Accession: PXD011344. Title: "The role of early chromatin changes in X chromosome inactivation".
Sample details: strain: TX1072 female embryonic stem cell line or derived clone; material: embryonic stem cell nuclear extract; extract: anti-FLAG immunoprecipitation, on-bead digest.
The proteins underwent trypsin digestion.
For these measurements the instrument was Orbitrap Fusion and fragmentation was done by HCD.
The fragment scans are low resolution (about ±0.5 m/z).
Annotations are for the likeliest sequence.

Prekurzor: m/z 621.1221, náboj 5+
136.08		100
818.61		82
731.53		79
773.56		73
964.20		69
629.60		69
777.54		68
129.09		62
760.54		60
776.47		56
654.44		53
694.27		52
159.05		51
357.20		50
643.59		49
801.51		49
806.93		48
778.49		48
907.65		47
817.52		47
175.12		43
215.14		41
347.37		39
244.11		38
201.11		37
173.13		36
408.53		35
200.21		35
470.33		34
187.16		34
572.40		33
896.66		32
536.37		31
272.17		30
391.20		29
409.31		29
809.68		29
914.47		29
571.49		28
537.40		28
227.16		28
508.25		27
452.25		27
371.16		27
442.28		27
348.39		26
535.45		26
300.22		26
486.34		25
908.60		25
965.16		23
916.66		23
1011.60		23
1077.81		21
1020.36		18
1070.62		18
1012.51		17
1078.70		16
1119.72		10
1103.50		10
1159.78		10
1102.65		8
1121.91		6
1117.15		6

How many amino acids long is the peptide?
27 amino acid residues.

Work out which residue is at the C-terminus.
The residue is lysine (K).

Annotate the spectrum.
y3 +SIK 347.37, y6 +PLH 694.27, y7++ +S 391.20, y8 +D 896.66, y9 +D 1011.60, y16++ 907.65, y17++ +L 964.20, y18++ +I 1020.36, y19++ +N 1077.81, y21+++ +TY 806.93, b2 +QD 244.11, b3 +I 357.20, b4 +I 470.33, b19++ 1103.50, y1-H2O 129.09, y10-H2O 1121.91, b2-NH3 227.16, b4-H2O 452.25, a4 442.28, imm(Y) 136.08, y9 13C 1012.51

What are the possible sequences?
QDIILTTYNILTHDYGTKDDSPLHSIK (firm)

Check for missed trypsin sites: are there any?
1 missed, following K18.